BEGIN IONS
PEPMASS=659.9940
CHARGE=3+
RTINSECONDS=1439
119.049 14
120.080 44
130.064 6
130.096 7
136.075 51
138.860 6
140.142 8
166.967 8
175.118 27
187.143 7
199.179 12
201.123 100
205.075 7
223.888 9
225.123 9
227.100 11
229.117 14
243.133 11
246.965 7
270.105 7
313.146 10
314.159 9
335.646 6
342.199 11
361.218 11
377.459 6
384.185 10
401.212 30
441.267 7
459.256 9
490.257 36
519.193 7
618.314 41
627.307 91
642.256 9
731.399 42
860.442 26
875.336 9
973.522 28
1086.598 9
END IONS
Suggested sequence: DINGFDETLLQ[Deamidated]LQESVR (secure)
Modified residues: deamidation on Q11
Theoretical neutral mass: 1976.9691 Da
Precursor error: -4.5 ppm
Explained intensity: 51%
Bonds covered: 9 of 16
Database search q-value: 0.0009
Source protein: Isovaleryl-CoA dehydrogenase, mitochondrial (ivdA, Q54W88)
Assigned peaks: imm. F 120.080; y1 175.118; a2 201.123; b2 229.117; int LQ[Deamidated] 243.133; y3 361.218; y4 490.257; y5 618.314; y6 731.399; y7 860.442; b8-NH3 875.336; y8 973.522; y9 1086.598

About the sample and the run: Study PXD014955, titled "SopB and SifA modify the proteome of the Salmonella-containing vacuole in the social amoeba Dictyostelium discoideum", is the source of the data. Species in the dataset: Dictyostelium discoideum and Salmonella enterica subsp. enterica serovar Typhimurium str. 14028S. Conditions of this sample: fraction: gel slice 6. Peptides were produced with trypsin as the protease. Recorded with HCD fragmentation (instrument: Q Exactive).